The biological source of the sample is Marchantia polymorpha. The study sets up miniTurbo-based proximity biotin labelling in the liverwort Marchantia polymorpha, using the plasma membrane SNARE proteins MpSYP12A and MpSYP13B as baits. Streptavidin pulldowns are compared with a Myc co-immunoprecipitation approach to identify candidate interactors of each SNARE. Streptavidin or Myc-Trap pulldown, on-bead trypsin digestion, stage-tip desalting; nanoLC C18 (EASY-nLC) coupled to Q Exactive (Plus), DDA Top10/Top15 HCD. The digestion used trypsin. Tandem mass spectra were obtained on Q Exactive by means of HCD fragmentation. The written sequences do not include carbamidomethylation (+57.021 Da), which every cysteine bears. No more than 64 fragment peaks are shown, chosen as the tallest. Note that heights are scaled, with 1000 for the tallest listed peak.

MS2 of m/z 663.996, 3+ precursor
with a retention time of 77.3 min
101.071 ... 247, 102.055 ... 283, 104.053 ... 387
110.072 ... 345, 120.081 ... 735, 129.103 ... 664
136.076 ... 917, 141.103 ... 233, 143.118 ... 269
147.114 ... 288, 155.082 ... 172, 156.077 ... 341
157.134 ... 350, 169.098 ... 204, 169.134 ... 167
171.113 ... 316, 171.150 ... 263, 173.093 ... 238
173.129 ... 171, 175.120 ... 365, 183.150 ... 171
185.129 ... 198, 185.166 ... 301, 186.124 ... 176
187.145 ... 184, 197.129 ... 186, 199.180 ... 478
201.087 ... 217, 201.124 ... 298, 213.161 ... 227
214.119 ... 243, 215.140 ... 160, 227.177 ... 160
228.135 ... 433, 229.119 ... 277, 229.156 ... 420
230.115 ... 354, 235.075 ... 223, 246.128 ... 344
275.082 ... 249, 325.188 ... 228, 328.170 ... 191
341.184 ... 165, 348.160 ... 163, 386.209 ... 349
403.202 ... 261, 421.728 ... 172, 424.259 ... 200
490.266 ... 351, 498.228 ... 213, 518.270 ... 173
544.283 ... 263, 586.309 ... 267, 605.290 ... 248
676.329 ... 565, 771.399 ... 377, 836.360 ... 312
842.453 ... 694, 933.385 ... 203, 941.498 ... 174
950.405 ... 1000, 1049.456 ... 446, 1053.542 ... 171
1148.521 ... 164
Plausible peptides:
1. M[Oxidation]SLGLPVGAVVNCADNTGAK	0.99
Mods: oxidation on M1; Monoisotopic mass: 1988.9659 Da; Intensity explained: 41%; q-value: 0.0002; Measured neutral mass: 1988.966 Da; Order taken from the database: M1-S2, G4-L5, P6-G8, N16-A19
Assigned peaks: {"147.11": "y1", "490.27": "y5", "605.29": "y6", "676.33": "y7", "836.36": "y8", "950.41": "y9", "1049.46": "y10", "1148.52": "y11", "235.08": "b2", "348.16": "b3", "518.27": "b5", "771.40": "b8", "842.45": "b9", "941.50": "b10", "129.10": "y1-18", "201.12": "y2-17", "933.39": "y9-17", "341.18": "b4-64", "228.14": "int VGA", "230.12": "int TGA", "325.19": "int PVGA", "424.26": "int PVGAV", "104.05": "imm M"}